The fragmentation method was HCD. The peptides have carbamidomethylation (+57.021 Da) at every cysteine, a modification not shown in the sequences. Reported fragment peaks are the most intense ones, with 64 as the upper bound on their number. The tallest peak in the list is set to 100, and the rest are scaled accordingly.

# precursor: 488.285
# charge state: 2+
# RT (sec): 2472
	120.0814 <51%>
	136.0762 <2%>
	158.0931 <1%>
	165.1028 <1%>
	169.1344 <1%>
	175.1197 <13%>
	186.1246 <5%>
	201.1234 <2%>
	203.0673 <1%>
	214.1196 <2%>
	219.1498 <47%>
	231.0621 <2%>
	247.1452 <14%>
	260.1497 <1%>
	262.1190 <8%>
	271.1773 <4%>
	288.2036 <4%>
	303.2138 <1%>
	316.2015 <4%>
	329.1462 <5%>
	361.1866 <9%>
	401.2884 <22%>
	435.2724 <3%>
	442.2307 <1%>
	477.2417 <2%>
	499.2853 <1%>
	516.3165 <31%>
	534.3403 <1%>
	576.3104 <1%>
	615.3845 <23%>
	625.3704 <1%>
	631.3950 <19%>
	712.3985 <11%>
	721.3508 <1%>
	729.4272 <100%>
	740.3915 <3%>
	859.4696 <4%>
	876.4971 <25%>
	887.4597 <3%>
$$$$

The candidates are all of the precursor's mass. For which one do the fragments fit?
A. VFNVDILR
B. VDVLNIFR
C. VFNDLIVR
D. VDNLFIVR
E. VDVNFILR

A (VFNVDILR).

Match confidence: 99%
Identified fragments:
- y6, 729.4272
- Imm-F, 120.0814
- a2, 219.1498
- y4, 516.3165
- y7, 876.4971
- y5, 615.3845
- y3, 401.2884
- b2, 247.1452
- y1, 175.1197
- y6-NH3, 712.3985
- b3, 361.1866
- FN internal, 262.1190
- NV-CO internal, 186.1246
- NVD internal, 329.1462
- y7-NH3, 859.4696
- y2, 288.2036
- y2-NH3, 271.1773
- NV internal, 214.1196
- NVDI internal, 442.2307
- y1-NH3, 158.0931
- y4-NH3, 499.2853